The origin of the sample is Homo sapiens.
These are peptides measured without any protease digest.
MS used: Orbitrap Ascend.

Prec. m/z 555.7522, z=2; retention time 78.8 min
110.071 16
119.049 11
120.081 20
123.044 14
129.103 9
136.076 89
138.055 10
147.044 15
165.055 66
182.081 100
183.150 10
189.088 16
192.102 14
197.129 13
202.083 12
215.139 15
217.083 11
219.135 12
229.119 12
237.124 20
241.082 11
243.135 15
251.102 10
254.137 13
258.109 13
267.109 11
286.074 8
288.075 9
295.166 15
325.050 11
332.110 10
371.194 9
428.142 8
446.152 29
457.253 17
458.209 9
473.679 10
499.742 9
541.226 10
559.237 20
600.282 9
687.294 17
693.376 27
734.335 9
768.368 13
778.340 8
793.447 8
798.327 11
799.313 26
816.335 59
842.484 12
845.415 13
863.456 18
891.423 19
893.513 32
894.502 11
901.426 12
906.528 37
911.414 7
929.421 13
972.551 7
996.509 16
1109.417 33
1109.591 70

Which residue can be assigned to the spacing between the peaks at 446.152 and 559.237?
The peaks are 113.085 apart, matching leucine or isoleucine (L/I) with residue mass 113.084.

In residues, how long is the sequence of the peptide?
Residues: 9.

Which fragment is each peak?
y1 (182.081), Y immonium (136.076), b7 (816.335), b4 (446.152), b7-NH3 (799.313), b5 (559.237), b6 (687.294), y2 (295.166), b8 (929.421), a8 (901.426), b2 (202.083), b7-H2O (798.327), b5-H2O (541.226), internal SDE (332.110), internal ELQ (371.194), b4-H2O (428.142), b8-H2O (911.414)

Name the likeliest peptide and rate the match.
NSDELQELY, probability 99%

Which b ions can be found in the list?
b2, b4, b5, b6, b7 and b8.

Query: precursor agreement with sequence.
The mass error is +1.9 ppm, as the calculated m/z is 555.7511.